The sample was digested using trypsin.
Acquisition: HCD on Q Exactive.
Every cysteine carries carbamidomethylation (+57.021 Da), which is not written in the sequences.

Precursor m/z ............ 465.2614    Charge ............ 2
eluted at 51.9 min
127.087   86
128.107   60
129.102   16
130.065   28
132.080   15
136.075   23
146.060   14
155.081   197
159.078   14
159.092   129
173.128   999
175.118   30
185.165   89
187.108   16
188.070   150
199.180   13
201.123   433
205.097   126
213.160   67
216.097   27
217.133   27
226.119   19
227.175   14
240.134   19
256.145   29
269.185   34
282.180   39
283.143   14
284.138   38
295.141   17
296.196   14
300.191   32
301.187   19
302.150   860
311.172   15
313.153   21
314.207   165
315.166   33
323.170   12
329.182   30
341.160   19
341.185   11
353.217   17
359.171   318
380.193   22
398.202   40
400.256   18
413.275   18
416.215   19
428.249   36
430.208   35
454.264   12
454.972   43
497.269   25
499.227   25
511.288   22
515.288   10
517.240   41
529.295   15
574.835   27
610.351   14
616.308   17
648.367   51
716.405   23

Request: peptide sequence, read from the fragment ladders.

Given a precursor m/z of 465.2614 and a charge of 2+, the neutral mass equals 928.508 Da.

y series, C-terminal end first, starting from the mass of water plus a proton (19.018):
y1 205.097: +186.079 = W
y2 302.150: +97.053 = P
y3 359.171: +57.021 = G
y4 430.208: +71.037 = A
y5 517.240: +87.032 = S
y6 616.308: +99.068 = V
Subtracting the last y ion from MH+: 313.21 = unidentified residues

b ladder (N-terminus first), start = proton (1.007):
b2 201.123: +200.116 = a gap (could be L/I + S, or T + V, in either order)
b3 314.207: +113.084 = L/I
b4 413.275: +99.068 = V

Together the steps give [200.116 Da]LVSAGPW, with each open stretch written as its mass. L is written for L/I.

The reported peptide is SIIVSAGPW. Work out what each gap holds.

The gap of 200.116 is SI, calculated 200.116.
The whole peptide comes to 928.502 Da, against 928.508 measured.

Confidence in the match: 0.99
Explained peaks: int. GP-CO (127.087), int. GP (155.081), int. SA (159.078), imm(W) (159.092), a2 (173.128), int. IV-CO (185.165), int. VS (187.108), int. II-CO (199.180), b2 (201.123), y1 (205.097), int. IV (213.160), int. SAG (216.097), int. AGP (226.119), int. II (227.175), int. IVS-H2O (282.180), y2-H2O (284.138), b3-H2O (296.196), int. IVS (300.191), y2 (302.150), int. SAGP (313.153), b3 (314.207), int. VSAG (315.166), y3-H2O (341.160), y3 (359.171), b4 (413.275), y4 (430.208), y5-H2O (499.227), y5 (517.240), b7-H2O (610.351), y6 (616.308)